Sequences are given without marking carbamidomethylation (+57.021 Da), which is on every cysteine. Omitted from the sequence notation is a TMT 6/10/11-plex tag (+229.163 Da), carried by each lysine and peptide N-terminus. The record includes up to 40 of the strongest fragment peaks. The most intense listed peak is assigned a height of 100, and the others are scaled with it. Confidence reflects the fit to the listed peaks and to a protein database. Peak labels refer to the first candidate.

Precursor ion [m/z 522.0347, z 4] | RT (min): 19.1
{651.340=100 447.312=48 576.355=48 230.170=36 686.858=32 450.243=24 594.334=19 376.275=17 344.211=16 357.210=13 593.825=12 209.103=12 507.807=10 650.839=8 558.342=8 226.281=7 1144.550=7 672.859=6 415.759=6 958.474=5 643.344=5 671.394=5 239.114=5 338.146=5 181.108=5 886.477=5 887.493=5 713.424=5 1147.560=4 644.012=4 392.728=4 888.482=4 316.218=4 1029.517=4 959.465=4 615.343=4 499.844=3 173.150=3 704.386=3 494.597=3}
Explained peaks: {"376.275": "y1 +K", "447.312": "y2 +A", "576.355": "y3 +E", "357.210": "y4^2+ +H", "392.728": "y5^2+ +A", "450.243": "y6^2+ +D", "344.211": "b1 +N", "507.807": "b5^2+", "593.825": "b7^2+ +GD", "651.340": "b8^2+ +D", "686.858": "b9^2+ +A", "558.342": "y3-18", "316.218": "a1", "181.108": "int(AH-28)", "209.103": "int(AH)", "338.146": "int(AHE)", "671.394": "int(PTKD)", "230.170": "tag ion"}
Peptide call: NPTKDGDDAHEAK
Probability correct: 0.99
Modified residues: only the fixed ones | Theoretical neutral mass: 2084.1107 Da | Precursor error: -0.5 ppm | Share of listed intensity explained: 77% | Backbone bonds with an ion: 8 of 12 | Protein: Integrin alpha-6 (ITGA6, P23229) | Order taken from the database: P2-D5, G6-D7

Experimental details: The sample analysed here came from Homo sapiens. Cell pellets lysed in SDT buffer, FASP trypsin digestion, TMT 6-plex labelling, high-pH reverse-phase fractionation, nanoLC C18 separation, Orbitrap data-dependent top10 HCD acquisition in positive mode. Recorded for this sample: strain: SaOS-2; material: osteosarcoma cells; tmt mix: MST4 overexpression and empty vector control, three replicates each. Protease: trypsin. Mass spectrometer Orbitrap Fusion, fragmentation HCD.